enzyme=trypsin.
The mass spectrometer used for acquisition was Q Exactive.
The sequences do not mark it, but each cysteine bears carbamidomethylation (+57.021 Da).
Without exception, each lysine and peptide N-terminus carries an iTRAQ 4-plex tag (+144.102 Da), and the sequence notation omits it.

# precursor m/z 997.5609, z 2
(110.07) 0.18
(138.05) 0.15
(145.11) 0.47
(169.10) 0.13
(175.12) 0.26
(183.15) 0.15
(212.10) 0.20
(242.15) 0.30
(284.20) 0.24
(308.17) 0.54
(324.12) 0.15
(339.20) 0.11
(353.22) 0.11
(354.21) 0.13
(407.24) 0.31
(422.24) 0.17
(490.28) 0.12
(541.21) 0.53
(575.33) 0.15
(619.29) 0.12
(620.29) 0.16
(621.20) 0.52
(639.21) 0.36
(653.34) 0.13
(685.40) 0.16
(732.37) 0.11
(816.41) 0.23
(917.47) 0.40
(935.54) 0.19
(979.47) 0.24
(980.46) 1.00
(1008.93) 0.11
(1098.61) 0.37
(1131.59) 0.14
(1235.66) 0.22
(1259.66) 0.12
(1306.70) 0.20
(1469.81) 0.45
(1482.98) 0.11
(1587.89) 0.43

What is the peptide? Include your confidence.
- YVPALAHYIHSLNPVR, 99%

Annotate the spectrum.
308.17 (b_1), 145.11 (tag ion), 1587.89 (y_14), 1098.61 (y_9), 407.24 (b_2), 175.12 (y_1), 1235.66 (y_10), 1306.70 (y_11), 935.54 (y_8), 110.07 (Imm-H), 685.40 (y_6), 575.33 (b_4), 653.34 (int PALAHY), 354.21 (y_3-NH3), 490.28 (int PALAH), 353.22 (int PALA)

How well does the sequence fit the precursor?
The deviation from the calculated m/z of 997.5583 is +2.7 ppm.

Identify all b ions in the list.
b1, b2 and b4.

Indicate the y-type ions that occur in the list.
y1, y6, y8, y9, y10, y11 and y14.